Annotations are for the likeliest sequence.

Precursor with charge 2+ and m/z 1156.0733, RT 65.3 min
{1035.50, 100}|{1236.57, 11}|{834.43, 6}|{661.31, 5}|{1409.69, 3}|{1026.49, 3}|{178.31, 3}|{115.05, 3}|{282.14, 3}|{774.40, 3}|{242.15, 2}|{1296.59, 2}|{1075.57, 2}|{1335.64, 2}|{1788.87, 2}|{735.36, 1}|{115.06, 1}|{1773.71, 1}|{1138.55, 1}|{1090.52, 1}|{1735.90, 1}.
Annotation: 661.31: y6, 774.40: y7 +L, 1236.57: y11, 1335.64: y12 +V, 1788.87: y16, 1035.50: y19++ +PPS, 242.15: b2 +IQ, 1075.57: b10, 1026.49: y19-H2O++, 1090.52: y20-H2O++, 282.14: int PPS
Top candidate: IQPPSPEQVVPYSDLPESSNK
Conf.: 90%
Mods: none; Cleavages seen: 6 of 20; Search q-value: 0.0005; Measured neutral mass: 2310.132 Da; Order not shown by the fragments: I1-Q2, P3-S5, P6-V9, P11-D14, P16-K21

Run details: Organisms in this study: Yarrowia lipolytica and Rhodotorula toruloides. Proteolysis: trypsin. Fragmentation technique: HCD.